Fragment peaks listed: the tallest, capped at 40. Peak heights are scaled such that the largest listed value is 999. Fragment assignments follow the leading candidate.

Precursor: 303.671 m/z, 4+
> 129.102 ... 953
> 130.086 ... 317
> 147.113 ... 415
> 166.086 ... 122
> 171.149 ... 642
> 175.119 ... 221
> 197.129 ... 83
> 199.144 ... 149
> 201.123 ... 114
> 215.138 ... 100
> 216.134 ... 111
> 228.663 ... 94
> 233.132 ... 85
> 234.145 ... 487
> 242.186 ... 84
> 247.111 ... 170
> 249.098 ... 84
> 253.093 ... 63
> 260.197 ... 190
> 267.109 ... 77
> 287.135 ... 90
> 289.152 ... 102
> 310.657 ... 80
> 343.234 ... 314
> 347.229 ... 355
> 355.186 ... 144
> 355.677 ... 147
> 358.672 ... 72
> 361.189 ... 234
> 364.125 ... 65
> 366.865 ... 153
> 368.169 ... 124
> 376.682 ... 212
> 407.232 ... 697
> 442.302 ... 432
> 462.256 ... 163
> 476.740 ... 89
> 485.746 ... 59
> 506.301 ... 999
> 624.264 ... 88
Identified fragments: [(129.10, "y1-H2O"), (234.15, "y2"), (147.11, "y1"), (347.23, "y3"), (130.09, "y1-NH3"), (343.23, "a3"), (462.26, "y4"), (366.87, "y9+++"), (355.68, "y6-H2O++"), (216.13, "y2-H2O"), (289.15, "b7+++"), (476.74, "y8-H2O++"), (242.19, "b2"), (485.75, "y8++")]
Proposed peptides:
1) LKEIEHN[Deamidated]LSK, probability 98%
PTMs: deamidation on N7 | Molecular formula: C53H90N14O18 | Monoisotopic mass: 1210.6558 Da | Bonds covered: 6 of 9 | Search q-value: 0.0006 | Source protein: DNA repair protein RAD50 (RAD50, Q92878) | Position in protein: 255-264 | Taxon: Homo sapiens | Observed mass: 1210.655 Da | Residues the ladder does not order: E3-H6

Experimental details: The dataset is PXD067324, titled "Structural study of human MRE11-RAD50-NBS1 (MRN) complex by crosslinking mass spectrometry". The analysed material came from Homo sapiens. Sample details: material: purified recombinant MRN complex with ATM and DNA; strain: Expi293F (expression host); treatment: BS3 crosslinking with 80 bp dsDNA, ATP and ATM; extract: in-gel trypsin digest. Proteins were proteolysed with trypsin. MS/MS acquired on Orbitrap Exploris 480. Fragment peaks have been charge-reduced to 1+ wherever their charge could be determined.